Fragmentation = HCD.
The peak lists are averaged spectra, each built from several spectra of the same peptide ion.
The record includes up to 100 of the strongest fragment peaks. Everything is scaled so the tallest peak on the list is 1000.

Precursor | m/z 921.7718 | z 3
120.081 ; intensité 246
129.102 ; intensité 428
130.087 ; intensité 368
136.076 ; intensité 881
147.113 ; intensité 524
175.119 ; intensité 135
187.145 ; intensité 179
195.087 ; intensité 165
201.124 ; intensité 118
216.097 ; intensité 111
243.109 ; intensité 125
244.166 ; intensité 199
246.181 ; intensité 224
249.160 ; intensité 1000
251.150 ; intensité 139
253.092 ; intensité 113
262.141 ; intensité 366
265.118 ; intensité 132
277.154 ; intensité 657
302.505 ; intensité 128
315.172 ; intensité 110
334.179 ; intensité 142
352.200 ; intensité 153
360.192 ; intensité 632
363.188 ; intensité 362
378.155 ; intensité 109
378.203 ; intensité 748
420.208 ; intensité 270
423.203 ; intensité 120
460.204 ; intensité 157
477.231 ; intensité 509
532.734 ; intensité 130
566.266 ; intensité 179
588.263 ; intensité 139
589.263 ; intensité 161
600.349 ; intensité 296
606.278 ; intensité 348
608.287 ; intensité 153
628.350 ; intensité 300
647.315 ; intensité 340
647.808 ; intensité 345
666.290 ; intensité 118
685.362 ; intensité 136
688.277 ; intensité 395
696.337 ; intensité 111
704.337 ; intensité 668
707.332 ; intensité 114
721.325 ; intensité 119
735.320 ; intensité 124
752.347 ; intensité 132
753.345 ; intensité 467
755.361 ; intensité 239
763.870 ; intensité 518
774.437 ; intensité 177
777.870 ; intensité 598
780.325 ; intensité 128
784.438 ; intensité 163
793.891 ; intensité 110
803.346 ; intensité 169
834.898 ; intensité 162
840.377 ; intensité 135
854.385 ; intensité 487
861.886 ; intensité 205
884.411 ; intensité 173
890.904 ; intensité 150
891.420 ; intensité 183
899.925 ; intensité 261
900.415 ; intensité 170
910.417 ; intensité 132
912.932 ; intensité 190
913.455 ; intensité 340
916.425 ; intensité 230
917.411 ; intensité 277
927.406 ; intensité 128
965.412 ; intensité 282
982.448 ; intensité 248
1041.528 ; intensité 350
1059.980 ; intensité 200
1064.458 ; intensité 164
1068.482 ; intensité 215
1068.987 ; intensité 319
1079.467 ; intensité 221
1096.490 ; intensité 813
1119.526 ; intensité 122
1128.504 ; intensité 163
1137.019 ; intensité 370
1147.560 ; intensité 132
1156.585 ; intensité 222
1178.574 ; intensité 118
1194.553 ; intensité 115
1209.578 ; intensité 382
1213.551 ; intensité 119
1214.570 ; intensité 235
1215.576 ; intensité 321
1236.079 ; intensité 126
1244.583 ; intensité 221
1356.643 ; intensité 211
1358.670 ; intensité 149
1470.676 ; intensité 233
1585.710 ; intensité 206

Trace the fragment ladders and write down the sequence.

In neutral form, the 3+ precursor at m/z 921.7718 has a mass of 2762.294 Da.

Start at 19.018 (water plus a proton) and follow the y series from the C-terminus:
y1 147.113: +128.095 = K
y2 262.141: +115.028 = D
y3 363.188: +101.047 = T
y4 477.231: +114.043 = N
y5 606.278: +129.047 = E
y6 753.345: +147.067 = F
y7 854.385: +101.040 = T
y8 982.448: +128.063 = Q
y9 1096.490: +114.042 = N
y10 1209.578: +113.088 = L/I
y11 1356.643: +147.065 = F
y12 1470.676: +114.033 = N
y13 1585.710: +115.034 = D
Last y -> MH+ (whole peptide): 1177.59 = a gap, left open

b ions: N-terminus first, starting mass one proton (1.007):
b2 277.154: +276.147 = tentatively L/I + Y, order unknown
b3 378.203: +101.049 = T
b5 628.350: +250.147 = tentatively H + L/I, order unknown
b6 685.362: +57.012 = G
b7 784.438: +99.076 = V
b9 1041.528: +257.090 = tentatively E + Q, order unknown
b10 1178.574: +137.046 = H

Putting the steps together: [276.147 Da]T[250.147 Da]GV[257.090 Da]HDNFLNQTFENTDK. This is not a full sequence. I and L are not distinguished.

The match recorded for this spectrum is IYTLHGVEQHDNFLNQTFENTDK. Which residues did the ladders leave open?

- IY: calculated 276.147, observed 276.147
- LH: calculated 250.143, observed 250.147
- EQ: calculated 257.101, observed 257.090
Total: 2762.294 Da calculated, 2762.294 Da from the precursor.

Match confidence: 0.99
Assigned peaks: 249.160 a2 | 136.076 immonium Y | 1096.490 y9 | 378.203 b3 | 704.337 b12++ | 277.154 b2 | 360.192 b3-H2O | 777.870 b13++ | 147.113 y1 | 477.231 y4 | 854.385 y7 | 753.345 y6 | 129.102 y1-H2O | 1209.578 y10 | 1137.019 y19++ | 130.087 y1-NH3 | 262.141 y2 | 363.188 y3 | 1041.528 b9 | 606.278 y5 | 647.808 b11++ isotope | 647.315 b11++ | 1068.987 y18++ isotope | 628.350 b5 | 600.349 a5 | 965.412 y8-NH3 | 917.411 y15-NH3++ | 982.448 y8 | 120.081 immonium F | 1470.676 y12 | 1079.467 y9-NH3 | 1068.482 y18++ | 1356.643 y11 | 1585.710 y13 | 861.886 y14++ | 1059.980 y18-NH3++ | 891.420 b15++ | 195.087 internal HG | 784.438 b7 | 1128.504 y19-NH3++ | 460.204 y4-NH3 | 352.200 internal TLH | 334.179 b6-H2O++ | 588.263 y5-H2O | 251.150 internal LH | 685.362 b6 | 265.118 internal YT | 243.109 internal NQ | 735.320 y6-H2O | 423.203 internal HGVE | 1178.574 b10 | 253.092 internal HD | 216.097 internal NT